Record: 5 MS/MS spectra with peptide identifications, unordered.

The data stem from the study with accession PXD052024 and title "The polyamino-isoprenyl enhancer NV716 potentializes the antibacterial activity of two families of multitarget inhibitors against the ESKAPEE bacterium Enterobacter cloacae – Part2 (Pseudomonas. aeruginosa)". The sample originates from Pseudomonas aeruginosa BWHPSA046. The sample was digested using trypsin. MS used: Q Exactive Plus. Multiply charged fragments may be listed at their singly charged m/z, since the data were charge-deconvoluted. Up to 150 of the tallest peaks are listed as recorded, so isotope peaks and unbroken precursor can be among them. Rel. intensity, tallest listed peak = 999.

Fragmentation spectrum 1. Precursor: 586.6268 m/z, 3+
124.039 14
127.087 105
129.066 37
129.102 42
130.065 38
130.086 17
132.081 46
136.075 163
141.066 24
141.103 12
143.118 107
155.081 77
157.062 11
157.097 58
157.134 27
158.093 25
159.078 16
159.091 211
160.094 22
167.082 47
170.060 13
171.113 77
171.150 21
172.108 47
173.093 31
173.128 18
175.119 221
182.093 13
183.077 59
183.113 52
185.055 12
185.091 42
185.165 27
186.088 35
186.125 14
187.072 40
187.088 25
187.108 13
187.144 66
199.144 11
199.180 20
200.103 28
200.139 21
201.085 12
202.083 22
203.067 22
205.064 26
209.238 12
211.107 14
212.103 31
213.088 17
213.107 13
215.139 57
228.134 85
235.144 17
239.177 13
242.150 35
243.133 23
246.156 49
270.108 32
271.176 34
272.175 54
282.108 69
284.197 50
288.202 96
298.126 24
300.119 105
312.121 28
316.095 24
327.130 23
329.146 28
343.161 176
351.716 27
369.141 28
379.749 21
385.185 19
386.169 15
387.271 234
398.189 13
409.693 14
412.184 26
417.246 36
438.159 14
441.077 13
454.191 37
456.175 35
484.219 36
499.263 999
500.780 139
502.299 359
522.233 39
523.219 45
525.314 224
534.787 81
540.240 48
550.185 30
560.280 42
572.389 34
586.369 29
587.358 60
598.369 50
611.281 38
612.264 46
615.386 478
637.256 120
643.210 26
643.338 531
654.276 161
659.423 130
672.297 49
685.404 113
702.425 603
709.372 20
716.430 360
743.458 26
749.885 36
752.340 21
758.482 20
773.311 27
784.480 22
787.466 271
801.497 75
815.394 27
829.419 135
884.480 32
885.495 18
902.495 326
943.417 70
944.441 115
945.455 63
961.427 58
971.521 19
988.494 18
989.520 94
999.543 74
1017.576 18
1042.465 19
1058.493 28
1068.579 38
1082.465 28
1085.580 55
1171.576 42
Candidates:
* QAEGK[Carbamyl]DPSDATLDVIR [very likely, 90%]
Assignments: 158.09 [y1-NH3]; 172.11 [a2]; 175.12 [y1]; 182.09 [b2-H2O]; 183.08 [b2-NH3]; 200.10 [b2]; 271.18 [y2-NH3]; 282.11 [int(DPS-H2O)]; 288.20 [y2]; 300.12 [int(DPS)]; 312.12 [b3-NH3]; 329.15 [b3]; 369.14 [b4-NH3]; 386.17 [b4]; 387.27 [y3]; 502.30 [y4]; 534.79 [y10-H2O 2+]; 540.24 [b5-NH3]; 615.39 [y5]; 672.30 [b6]; 716.43 [y6]; 787.47 [y7]; 884.48 [y8-H2O]; 902.50 [y8]; 971.52 [y9-H2O]; 989.52 [y9]

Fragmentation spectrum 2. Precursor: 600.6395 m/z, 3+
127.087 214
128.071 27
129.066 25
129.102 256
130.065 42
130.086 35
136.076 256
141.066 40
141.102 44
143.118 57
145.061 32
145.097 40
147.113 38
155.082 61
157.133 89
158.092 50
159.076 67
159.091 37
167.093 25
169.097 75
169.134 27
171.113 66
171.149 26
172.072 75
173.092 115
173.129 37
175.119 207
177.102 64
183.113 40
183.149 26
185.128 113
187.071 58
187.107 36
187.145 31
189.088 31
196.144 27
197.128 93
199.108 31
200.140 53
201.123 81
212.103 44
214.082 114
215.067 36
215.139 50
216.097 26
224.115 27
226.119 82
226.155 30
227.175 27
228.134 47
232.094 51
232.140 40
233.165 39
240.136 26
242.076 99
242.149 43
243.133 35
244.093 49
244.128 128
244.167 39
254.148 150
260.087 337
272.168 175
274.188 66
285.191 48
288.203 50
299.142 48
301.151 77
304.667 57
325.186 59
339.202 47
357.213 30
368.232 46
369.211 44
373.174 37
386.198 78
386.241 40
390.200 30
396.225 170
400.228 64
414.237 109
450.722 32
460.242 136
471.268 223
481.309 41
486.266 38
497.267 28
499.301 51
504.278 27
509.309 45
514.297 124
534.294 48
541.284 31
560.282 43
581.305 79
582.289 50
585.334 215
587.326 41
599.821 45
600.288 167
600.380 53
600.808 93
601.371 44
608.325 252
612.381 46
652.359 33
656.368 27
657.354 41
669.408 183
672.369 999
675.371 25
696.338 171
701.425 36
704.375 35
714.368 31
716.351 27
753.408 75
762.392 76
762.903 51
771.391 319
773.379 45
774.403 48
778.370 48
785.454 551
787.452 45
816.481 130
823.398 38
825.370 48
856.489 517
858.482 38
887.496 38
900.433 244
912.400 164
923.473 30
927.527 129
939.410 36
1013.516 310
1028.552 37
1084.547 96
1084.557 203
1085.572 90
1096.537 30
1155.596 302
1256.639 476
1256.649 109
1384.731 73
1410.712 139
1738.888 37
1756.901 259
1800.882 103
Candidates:
* RLTQLGFASEDSGVYR as its M+1 isotope [very likely, 90%]
Assignments: 127.09 [b2-NH3 2+]; 136.08 [immonium Y]; 158.09 [y1-NH3]; 175.12 [y1]; 400.23 [b7-NH3 2+]; 499.30 [b4]; 581.31 [y5]; 612.38 [b5]; 669.41 [b6]; 696.34 [y6]; 816.48 [b7]; 825.37 [y7]; 887.50 [b8]; 912.40 [y8]

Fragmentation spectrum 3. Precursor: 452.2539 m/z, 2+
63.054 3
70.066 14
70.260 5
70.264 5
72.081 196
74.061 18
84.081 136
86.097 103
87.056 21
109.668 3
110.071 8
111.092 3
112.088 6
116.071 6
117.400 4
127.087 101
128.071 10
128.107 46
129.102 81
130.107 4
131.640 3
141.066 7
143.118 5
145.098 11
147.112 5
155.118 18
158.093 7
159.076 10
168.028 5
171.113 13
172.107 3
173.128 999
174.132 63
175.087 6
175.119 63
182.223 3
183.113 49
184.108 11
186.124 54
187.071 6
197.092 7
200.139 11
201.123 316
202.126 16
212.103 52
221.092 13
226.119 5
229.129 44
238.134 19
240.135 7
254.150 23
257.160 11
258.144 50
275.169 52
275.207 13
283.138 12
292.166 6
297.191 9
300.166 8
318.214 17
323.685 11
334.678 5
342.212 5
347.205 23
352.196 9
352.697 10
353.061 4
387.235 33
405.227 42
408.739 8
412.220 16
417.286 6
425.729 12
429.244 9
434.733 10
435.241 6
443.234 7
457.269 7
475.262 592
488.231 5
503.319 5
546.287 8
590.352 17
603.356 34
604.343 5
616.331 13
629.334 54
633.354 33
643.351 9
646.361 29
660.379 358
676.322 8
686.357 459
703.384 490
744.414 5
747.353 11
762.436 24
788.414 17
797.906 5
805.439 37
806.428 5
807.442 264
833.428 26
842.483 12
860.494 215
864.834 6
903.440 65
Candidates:
* SLGK[Carbamyl]AGATR [very likely, 90%]
Assignments: 74.06 [immonium T]; 86.10 [immonium L/I]; 112.09 [immonium R-NH3]; 143.12 [int(LG-CO)]; 158.09 [y1-NH3]; 171.11 [int(LG)]; 173.13 [a2]; 174.13 [a2 M+1]; 175.12 [y1]; 183.11 [b2-H2O]; 201.12 [b2]; 202.13 [b2 M+1]; 229.13 [y5-H2O 2+]; 238.13 [y5 2+]; 240.14 [b3-H2O]; 258.14 [b3]; 300.17 [int(GK[Carbamyl]A)]; 323.69 [y6 2+]; 342.21 [int(LGK[Carbamyl])]; 347.21 [y3]; 352.20 [y7 2+]; 408.74 [y8 2+]; 412.22 [b4-NH3]; 429.24 [b4]; 475.26 [y5]; 629.33 [y6-NH3]; 646.36 [y6]; 686.36 [y7-NH3]; 703.38 [y7]

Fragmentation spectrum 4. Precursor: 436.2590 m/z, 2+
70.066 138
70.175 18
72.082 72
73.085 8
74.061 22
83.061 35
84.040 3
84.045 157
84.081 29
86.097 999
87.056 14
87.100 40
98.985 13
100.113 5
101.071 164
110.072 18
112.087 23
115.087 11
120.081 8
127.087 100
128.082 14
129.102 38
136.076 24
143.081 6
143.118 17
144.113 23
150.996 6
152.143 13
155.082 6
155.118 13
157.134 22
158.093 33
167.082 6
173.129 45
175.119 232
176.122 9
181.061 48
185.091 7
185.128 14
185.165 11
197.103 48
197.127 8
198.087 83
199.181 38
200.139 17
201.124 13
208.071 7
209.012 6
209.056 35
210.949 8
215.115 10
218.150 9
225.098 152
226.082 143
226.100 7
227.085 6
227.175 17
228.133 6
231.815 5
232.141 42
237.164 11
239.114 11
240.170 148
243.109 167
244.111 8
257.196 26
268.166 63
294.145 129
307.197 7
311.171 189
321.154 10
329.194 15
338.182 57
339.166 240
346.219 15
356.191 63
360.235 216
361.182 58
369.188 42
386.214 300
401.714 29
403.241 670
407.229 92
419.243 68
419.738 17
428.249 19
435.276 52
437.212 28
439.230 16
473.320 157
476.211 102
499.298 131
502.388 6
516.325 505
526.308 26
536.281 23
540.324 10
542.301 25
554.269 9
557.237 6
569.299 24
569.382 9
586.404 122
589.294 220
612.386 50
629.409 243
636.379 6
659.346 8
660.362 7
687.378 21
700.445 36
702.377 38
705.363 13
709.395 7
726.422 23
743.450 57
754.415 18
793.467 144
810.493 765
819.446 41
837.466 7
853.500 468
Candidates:
* QNLLGK[Carbamyl]R [very likely, 90%]
Assignments: 84.05 [immonium Q-NH3]; 86.10 [immonium L/I]; 87.06 [immonium N]; 87.10 [immonium L/I M+1]; 101.07 [a1]; 112.09 [immonium R-NH3]; 158.09 [y1-NH3]; 175.12 [y1]; 176.12 [y1 M+1]; 199.18 [int(LL-CO)]; 200.14 [int(NL-CO)]; 215.12 [a2]; 225.10 [b2-H2O]; 226.08 [b2-NH3]; 226.10 [b2-H2O M+1]; 227.09 [b2-NH3 M+1]; 227.18 [int(LL)]; 228.13 [int(NL)]; 243.11 [b2]; 244.11 [b2 M+1]; 329.19 [y2-NH3]; 338.18 [b3-H2O]; 339.17 [b3-NH3]; 346.22 [y2]; 356.19 [b3]; 386.21 [y3-NH3]; 403.24 [y3]; 499.30 [y4-NH3]; 516.33 [y4]; 612.39 [y5-NH3]; 629.41 [y5]; 726.42 [y6-NH3]; 743.45 [y6]

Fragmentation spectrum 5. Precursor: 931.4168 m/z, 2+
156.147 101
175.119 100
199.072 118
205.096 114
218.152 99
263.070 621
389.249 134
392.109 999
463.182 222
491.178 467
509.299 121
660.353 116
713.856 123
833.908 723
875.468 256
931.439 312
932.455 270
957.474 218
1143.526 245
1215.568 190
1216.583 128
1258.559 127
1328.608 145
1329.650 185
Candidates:
* M[Oxidation]DEVIDGEYQNYK[Carbamyl]AK [very likely, 85%]
Assignments: 199.07 [b2-CH4SO]; 218.15 [y2]; 263.07 [b2]; 389.25 [y3]; 392.11 [b3]; 463.18 [a4]; 491.18 [b4]; 957.47 [y7]; 1143.53 [y9]; 1258.56 [y10]